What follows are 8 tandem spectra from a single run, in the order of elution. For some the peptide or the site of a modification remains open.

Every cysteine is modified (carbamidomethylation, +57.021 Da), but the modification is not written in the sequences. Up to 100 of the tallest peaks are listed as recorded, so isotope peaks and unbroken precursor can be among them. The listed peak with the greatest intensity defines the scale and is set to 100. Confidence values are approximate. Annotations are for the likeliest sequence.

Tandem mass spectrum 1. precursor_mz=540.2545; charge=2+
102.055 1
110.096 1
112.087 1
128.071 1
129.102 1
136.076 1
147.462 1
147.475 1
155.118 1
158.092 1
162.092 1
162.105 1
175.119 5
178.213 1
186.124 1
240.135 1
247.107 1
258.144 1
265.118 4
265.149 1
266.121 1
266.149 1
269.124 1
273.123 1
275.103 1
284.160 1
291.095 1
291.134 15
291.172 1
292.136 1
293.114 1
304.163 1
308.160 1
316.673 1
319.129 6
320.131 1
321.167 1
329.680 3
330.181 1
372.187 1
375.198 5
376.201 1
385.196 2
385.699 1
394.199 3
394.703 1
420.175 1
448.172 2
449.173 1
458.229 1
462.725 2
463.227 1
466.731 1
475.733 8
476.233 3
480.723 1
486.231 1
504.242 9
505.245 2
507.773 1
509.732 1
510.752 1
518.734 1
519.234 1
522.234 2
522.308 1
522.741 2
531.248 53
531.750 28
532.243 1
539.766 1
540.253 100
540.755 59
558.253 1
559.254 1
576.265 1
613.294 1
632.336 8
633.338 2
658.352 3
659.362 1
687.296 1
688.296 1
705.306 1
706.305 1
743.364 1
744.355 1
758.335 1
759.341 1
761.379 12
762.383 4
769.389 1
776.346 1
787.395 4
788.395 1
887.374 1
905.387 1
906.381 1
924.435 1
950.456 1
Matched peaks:
y1 +R	175.119
y2 +E	304.163
y3 +A	375.198
y4 +E	504.242
y5 +K	632.336
y5++	316.673
y6 +E	761.379
y7 +Y	924.435
y7++	462.725
b2 +(+26)-EY	319.129
b3 +E	448.172
b4 +K	576.265
b5 +E	705.306
b6 +A	776.346
b7 +E	905.387
y1-NH3	158.092
y4-H2O	486.231
y5-NH3++	308.160
y6-H2O	743.364
y6-NH3	744.355
y6-H2O++	372.187
b4-H2O	558.253
b5-H2O	687.296
b6-H2O	758.335
b7-H2O	887.374
a1	128.071
a2	291.134
a3	420.175
parent-H2O++	531.248
parent++	540.253
EK-H2O internal	240.135
EK internal	258.144
YE-CO internal	265.118
YE-H2O internal	275.103
YE internal	293.114
immonium E	102.055
immonium R-NH3	112.087
immonium Y	136.076
YE-CO internal 13C	266.121
a2 13C	292.136
b2 13C	320.131
y3 13C	376.201
b3 13C	449.173
y7++ 13C	463.227
y4 13C	505.245
parent-H2O++ 13C	531.750
parent++ 13C	540.755
b4-H2O 13C	559.254
y5 13C	633.338
b5-H2O 13C	688.296
b5 13C	706.305
b6-H2O 13C	759.341
y6 13C	762.383
First choice: (+26)-EYEKEAER (confidence 85%)
Mods: an acetaldehyde adduct on the N-terminus
Theoretical neutral mass: 1078.4931 Da
Precursor mass error: +1.2 ppm
Order not shown by the fragments: none

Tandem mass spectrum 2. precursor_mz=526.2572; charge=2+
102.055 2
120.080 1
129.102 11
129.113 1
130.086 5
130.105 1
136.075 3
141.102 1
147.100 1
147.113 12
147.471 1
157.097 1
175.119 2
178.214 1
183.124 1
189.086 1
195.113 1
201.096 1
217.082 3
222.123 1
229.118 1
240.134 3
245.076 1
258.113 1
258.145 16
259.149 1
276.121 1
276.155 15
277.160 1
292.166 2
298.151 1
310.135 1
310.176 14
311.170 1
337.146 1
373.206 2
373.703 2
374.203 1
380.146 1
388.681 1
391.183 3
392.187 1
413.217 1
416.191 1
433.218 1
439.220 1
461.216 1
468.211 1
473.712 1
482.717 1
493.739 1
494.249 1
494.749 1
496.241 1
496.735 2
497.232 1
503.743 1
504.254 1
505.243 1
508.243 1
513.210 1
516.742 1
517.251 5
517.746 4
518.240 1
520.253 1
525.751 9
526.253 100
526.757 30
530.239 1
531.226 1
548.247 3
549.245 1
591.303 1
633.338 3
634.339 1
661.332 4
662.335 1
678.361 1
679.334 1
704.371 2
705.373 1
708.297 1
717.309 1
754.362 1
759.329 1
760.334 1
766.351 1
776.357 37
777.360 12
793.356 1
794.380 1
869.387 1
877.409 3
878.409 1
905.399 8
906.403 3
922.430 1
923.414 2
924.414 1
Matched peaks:
y1 +K	147.113
y2 +E	276.155
y3 +D	391.183
y5 +SI	591.303
y6 +Y	754.362
y7 +D	869.387
b1 +(+26)-R	183.124
b2 +D	298.151
b3 +Y	461.216
b4 +S	548.247
b5 +I	661.332
b6 +D	776.357
b6++	388.681
b7 +E	905.399
y1-H2O	129.102
y1-NH3	130.086
y2-H2O	258.145
b4-H2O	530.239
b6-NH3	759.329
a3	433.218
a4	520.253
a5	633.338
a7	877.409
parent-H2O++	517.251
parent-NH3++	517.746
parent++	526.253
DE-CO internal	217.082
ID internal	229.118
DE internal	245.076
immonium E	102.055
immonium R	129.113
immonium Y	136.075
y1-H2O 13C	130.105
y2-H2O 13C	259.149
y2 13C	277.160
y3 13C	392.187
parent++ 13C	526.757
b4 13C	549.245
a5 13C	634.339
b5 13C	662.335
b6-NH3 13C	760.334
b6 13C	777.360
a7 13C	878.409
b7 13C	906.403
First choice: (+26)-RDYSIDEK (confidence 85%)
Mods: an acetaldehyde adduct on the N-terminus
Theoretical neutral mass: 1050.4982 Da
Precursor mass error: +1.6 ppm
Order not shown by the fragments: none

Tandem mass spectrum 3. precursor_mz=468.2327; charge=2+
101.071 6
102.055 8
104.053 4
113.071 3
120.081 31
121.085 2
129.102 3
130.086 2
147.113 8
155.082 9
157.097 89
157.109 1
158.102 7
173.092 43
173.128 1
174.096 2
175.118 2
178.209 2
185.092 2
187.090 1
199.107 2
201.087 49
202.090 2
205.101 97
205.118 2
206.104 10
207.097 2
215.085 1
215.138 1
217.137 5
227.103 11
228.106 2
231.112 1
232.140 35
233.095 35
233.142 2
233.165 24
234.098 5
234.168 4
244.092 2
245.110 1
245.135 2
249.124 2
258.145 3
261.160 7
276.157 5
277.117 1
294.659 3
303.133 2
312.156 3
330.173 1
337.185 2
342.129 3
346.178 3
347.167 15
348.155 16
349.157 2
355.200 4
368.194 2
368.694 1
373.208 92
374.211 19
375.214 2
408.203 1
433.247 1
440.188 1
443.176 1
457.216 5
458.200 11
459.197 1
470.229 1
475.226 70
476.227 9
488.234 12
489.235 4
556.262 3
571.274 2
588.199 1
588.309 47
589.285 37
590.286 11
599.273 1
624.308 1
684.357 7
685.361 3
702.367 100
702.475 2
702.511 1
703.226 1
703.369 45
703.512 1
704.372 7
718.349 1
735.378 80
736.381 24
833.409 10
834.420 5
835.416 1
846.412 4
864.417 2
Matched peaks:
y1 +K	147.113
y2 +E	276.157
y3 +P	373.208
y4 +D	488.234
y5 +T	589.285
y6 +L	702.367
y7 +M	833.409
b2 +TM	233.095
b3 +L	346.178
y1-H2O	129.102
y1-NH3	130.086
y2-H2O	258.145
y3-H2O	355.200
y4-H2O	470.229
y5-H2O	571.274
y6-H2O	684.357
y7-H2O++	408.203
b2-H2O	215.085
a2	205.101
PE-CO internal	199.107
LT internal	215.138
PE internal	227.103
DPE internal	342.129
TDPE internal	443.176
immonium E	102.055
immonium M	104.053
a2 13C	206.104
PE internal 13C	228.106
b2 13C	234.098
y3 13C	374.211
y3 13C2	375.214
y4 13C	489.235
y5 13C	590.286
y6-H2O 13C	685.361
y7 13C	834.420
y7 13C2	835.416
First choice: TMLTDPEK with an M+1 precursor (confidence 99%)
Mods: none
Formula: C39H67N9O15S
Theoretical neutral mass: 933.4477 Da
Order not shown by the fragments: none
Further peaks fit a co-eluting peptide: AEFIQDGR/2 at m/z 468.23, with y1 175.118, b2 201.087, y2 232.140, y3 347.167, b3 348.155, y4 475.226, y5 588.309, y6 735.378, y7 864.417

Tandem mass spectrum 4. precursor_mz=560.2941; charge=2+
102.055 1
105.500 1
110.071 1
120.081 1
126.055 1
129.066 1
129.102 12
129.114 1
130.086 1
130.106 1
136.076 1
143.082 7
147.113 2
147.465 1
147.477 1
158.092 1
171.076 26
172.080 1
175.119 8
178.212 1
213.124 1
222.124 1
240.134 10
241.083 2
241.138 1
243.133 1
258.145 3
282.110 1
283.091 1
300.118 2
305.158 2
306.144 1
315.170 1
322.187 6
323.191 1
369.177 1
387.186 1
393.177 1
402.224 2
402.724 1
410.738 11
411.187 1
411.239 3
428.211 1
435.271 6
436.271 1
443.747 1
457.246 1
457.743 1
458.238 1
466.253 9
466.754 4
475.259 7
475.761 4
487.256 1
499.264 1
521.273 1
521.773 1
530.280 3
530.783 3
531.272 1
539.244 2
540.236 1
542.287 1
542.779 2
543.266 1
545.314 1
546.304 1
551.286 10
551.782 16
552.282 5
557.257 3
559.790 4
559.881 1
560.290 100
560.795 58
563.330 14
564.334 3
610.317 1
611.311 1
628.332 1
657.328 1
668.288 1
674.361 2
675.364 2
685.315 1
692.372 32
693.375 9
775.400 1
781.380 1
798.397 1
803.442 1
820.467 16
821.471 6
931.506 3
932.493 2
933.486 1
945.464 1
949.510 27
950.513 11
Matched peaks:
y1 +R	175.119
y2 +F	322.187
y3 +L	435.271
y4 +Q	563.330
y5 +E	692.372
y6 +K	820.467
y6++	410.738
y7 +E	949.510
y7++	475.259
b1 +(ac)-Q	171.076
b2 +E	300.118
b3 +K	428.211
b4 +E	557.257
b5 +Q	685.315
b6 +L	798.397
b7 +F	945.464
y1-NH3	158.092
y2-NH3	305.158
y4-NH3	546.304
y5-H2O	674.361
y6-NH3	803.442
y6-NH3++	402.224
y7-H2O	931.506
y7-H2O++	466.253
b2-H2O	282.110
b2-NH3	283.091
b3-NH3	411.187
b4-H2O	539.244
b5-NH3	668.288
b6-NH3	781.380
a1	143.082
parent-H2O++	551.286
parent-NH3++	551.782
parent++	560.290
EK-H2O internal	240.134
EK internal	258.145
EKE-H2O internal	369.177
EKE internal	387.186
immonium E	102.055
immonium F	120.081
immonium R	129.114
b1 13C	172.080
EK-H2O internal 13C	241.138
y2 13C	323.191
y6-NH3++ 13C	402.724
y6++ 13C	411.239
y3 13C	436.271
y7-H2O++ 13C	466.754
y7++ 13C	475.761
parent-NH3++ 13C	552.282
parent++ 13C	560.795
y4 13C	564.334
y5 13C	693.375
y6 13C	821.471
y7 13C	950.513
First choice: (ac)-QEKEQLFR (confidence 80%)

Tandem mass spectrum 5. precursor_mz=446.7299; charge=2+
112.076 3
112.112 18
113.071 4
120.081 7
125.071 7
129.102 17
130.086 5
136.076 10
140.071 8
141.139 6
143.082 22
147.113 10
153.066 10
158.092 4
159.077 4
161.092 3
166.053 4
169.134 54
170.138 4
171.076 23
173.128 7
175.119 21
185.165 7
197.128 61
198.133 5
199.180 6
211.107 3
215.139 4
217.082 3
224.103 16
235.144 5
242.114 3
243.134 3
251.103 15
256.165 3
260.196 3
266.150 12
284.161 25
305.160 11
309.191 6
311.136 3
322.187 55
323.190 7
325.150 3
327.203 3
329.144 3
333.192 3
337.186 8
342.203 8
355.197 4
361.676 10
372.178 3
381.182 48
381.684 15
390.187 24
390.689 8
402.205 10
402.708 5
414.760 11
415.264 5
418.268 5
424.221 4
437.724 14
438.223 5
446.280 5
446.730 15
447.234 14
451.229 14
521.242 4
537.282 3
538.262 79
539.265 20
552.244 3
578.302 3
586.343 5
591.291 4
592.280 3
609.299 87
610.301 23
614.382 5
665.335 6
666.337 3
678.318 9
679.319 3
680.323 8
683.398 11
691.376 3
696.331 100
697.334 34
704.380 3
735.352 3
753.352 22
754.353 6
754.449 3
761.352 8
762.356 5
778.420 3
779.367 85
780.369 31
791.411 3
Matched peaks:
y1 +R	175.119
y2 +F	322.187
y3 +E	451.229
y4 +S	538.262
y5 +A	609.299
y6 +S	696.331
y7 +G	753.352
b2 +(+26)-LG	197.128
b3 +S	284.161
b4 +A	355.197
y1-NH3	158.092
y2-NH3	305.160
y5-H2O	591.291
y6-H2O	678.318
b3-H2O	266.150
b4-H2O	337.186
b5-H2O	424.221
a1	112.112
a2	169.134
a3	256.165
a4	327.203
parent-H2O++	437.724
parent++	446.730
SA internal	159.077
SE internal	217.082
immonium F	120.081
a2 13C	170.138
b2 13C	198.133
y2 13C	323.190
parent-H2O++ 13C	438.223
parent++ 13C	447.234
y4 13C	539.265
y5 13C	610.301
y6-H2O 13C	679.319
y6 13C	697.334
y7 13C	754.353
First choice: (+26)-LGSASEFR (confidence 70%)

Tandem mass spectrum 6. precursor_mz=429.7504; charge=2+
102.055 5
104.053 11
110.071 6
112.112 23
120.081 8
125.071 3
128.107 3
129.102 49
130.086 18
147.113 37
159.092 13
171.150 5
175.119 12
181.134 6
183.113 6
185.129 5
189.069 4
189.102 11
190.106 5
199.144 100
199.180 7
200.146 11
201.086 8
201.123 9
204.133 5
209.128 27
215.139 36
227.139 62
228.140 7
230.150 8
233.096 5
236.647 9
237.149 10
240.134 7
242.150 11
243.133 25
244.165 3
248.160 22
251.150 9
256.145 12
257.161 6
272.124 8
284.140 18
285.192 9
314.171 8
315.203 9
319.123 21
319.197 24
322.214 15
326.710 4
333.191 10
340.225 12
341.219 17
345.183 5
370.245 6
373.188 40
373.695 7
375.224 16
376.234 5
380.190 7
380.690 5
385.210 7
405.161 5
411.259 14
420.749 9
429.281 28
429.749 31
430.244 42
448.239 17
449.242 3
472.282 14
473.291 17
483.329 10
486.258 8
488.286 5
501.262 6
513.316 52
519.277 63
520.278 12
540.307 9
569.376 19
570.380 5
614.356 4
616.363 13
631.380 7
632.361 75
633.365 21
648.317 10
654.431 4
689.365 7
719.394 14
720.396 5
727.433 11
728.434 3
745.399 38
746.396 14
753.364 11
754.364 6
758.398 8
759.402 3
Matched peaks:
y1 +K	147.113
y2 +T	248.160
y3 +A	319.197
y4 +E	448.239
y5 +A	519.277
y6 +L	632.361
y7 +S	719.394
b2 +(+26)-LS	227.139
b3 +L	340.225
b4 +A	411.259
b5 +E	540.307
y1-H2O	129.102
y1-NH3	130.086
y2-H2O	230.150
y5-H2O	501.262
y6-H2O	614.356
b2-H2O	209.128
b3-H2O	322.214
a1	112.112
a2	199.144
parent-H2O++	420.749
parent++	429.749
SL-H2O internal	183.113
LA internal	185.129
AE internal	201.086
SL internal	201.123
AEA internal	272.124
LAE internal	314.171
LAEA internal	385.210
immonium E	102.055
a2 13C	200.146
b2 13C	228.140
y4 13C	449.242
y5 13C	520.278
y6 13C	633.365
y7 13C	720.396
First choice: (+26)-LSLAEATK (confidence 85%)
Mods: an acetaldehyde adduct on the N-terminus
Theoretical neutral mass: 857.4858 Da
Precursor mass error: +0.5 ppm
Order not shown by the fragments: none

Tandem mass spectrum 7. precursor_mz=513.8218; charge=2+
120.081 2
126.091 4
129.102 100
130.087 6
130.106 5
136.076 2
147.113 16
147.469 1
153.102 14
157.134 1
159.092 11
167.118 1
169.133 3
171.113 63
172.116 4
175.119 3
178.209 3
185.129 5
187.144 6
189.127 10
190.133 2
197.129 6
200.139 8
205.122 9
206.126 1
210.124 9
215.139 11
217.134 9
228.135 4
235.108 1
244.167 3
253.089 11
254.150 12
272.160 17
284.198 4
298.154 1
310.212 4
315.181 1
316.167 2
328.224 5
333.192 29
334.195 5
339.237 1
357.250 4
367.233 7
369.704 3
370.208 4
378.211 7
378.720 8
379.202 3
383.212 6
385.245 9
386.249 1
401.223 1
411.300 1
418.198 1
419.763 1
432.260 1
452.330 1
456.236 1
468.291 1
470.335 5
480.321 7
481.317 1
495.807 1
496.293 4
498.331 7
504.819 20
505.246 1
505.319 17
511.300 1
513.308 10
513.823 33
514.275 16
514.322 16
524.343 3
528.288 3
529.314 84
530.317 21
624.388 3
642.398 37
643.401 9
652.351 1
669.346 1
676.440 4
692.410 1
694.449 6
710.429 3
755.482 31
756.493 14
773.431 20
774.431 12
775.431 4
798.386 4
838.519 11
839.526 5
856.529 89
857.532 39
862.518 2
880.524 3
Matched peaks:
y1 +K	147.113
y2 +W	333.192
y3 +V	432.260
y4 +P	529.314
y5 +L	642.398
y6 +L	755.482
y7 +T	856.529
b1 +(ac)-K	171.113
b2 +T	272.160
b3 +L	385.245
b4 +L	498.331
b6 +PV	694.449
b7 +W	880.524
y1-H2O	129.102
y1-NH3	130.087
y2-H2O	315.181
y2-NH3	316.167
y4-H2O	511.300
y7-H2O	838.519
y7-H2O++	419.763
b2-H2O	254.150
b3-H2O	367.233
b4-H2O	480.321
b6-H2O	676.440
b7-H2O	862.518
a2	244.167
a3	357.250
a4	470.335
parent-H2O++	504.819
parent++	513.823
PV-CO internal	169.133
TL-CO internal	187.144
PV internal	197.129
TL internal	215.139
LPV internal	310.212
TLL internal	328.224
LPVW internal	496.293
immonium W	159.092
y1-H2O 13C	130.106
b1 13C	172.116
y2 13C	334.195
b3 13C	386.249
parent-H2O++ 13C	505.319
parent++ 13C	514.322
y4 13C	530.317
y5 13C	643.401
y7-H2O 13C	839.526
y7 13C	857.532
First choice: (ac)-KTLLPVWK (confidence 90%)
Mods: acetylation on the N-terminus
Formula: C51H83N11O11
Theoretical neutral mass: 1025.6274 Da
Precursor mass error: +1.6 ppm
Order not shown by the fragments: none

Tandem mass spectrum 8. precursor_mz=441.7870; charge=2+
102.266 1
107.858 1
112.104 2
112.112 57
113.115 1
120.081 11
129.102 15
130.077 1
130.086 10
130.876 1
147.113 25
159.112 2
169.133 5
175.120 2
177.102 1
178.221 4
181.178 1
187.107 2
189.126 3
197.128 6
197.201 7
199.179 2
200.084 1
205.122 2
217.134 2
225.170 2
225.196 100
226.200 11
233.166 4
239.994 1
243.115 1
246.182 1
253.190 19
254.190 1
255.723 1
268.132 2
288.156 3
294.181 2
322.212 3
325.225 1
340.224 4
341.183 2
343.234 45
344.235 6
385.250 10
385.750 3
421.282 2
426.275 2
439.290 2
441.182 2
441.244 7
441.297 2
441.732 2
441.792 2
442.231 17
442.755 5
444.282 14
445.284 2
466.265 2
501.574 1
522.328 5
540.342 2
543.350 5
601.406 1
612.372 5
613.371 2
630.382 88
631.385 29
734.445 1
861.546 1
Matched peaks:
y1 +K	147.113
y2 +V	246.182
y3 +P	343.234
y4 +T	444.282
y5 +V	543.350
y6 +S	630.382
b2 +(+26)-II	253.190
b3 +S	340.224
b4 +V	439.290
b5 +T	540.342
y1-H2O	129.102
y1-NH3	130.086
y3-H2O	325.225
y4-H2O	426.275
y6-H2O	612.372
b3-H2O	322.212
b4-H2O	421.282
b5-H2O	522.328
a1	112.112
a2	225.196
SV-CO internal	159.112
PV-CO internal	169.133
SV internal	187.107
PV internal	197.128
SVT internal	288.156
a1 13C	113.115
a2 13C	226.200
y3 13C	344.235
y4 13C	445.284
y6-H2O 13C	613.371
y6 13C	631.385
First choice: (+26)-IISVTPVK (confidence 80%)

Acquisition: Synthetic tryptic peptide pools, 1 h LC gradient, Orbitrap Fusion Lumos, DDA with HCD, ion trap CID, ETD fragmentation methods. Sample details: run type: standard; material: synthetic tryptic peptide pool. Fragmentation method: HCD. No biological sample was used; the peptides were synthesised.